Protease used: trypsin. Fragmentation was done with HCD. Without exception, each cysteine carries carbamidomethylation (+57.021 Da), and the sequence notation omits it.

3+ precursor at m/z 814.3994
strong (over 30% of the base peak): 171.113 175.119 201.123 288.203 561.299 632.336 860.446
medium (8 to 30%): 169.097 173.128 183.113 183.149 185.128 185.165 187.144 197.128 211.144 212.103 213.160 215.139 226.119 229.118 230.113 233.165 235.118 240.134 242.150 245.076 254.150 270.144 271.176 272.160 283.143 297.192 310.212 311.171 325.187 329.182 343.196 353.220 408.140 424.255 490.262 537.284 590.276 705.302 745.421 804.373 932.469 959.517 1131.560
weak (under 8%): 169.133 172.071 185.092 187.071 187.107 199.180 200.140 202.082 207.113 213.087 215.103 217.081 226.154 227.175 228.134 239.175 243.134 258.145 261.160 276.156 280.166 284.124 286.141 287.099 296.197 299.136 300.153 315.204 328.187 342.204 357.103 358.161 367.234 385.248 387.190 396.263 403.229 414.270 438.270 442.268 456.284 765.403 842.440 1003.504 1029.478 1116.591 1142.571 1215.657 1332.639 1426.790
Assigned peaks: y1 = 175.119, y2 = 288.203, y3 = 403.229, y4 = 490.262, y5 = 561.299, y6 = 632.336, y7 = 745.421, y8 = 860.446, y9 = 959.517, y11 = 1131.560, y13 = 1332.639, b2 = 171.113, b3 = 242.150, b4 = 329.182, b5 = 442.268, y2-NH3 = 271.176, y8-H2O = 842.440, b4-H2O = 311.171, b5-H2O = 424.255, a5 = 414.270, int AAS-H2O = 212.103, int AAS = 230.113, int VAS-H2O = 240.134, int ASL-H2O = 254.150, int VAS = 258.145, int ASL = 272.160, int NGD = 287.099, int DLA = 300.153, int VDL = 328.187, int LID = 342.204, int LAAS = 343.196, int IDE = 358.161, int ASDL = 387.190, int DEY = 408.140
Candidates, best first:
1. AVASLIDEYFSNGDVDLAASDLR 0.99
Modifications: none
Monoisotopic mass: 2440.1758 Da
Error: +0.2 ppm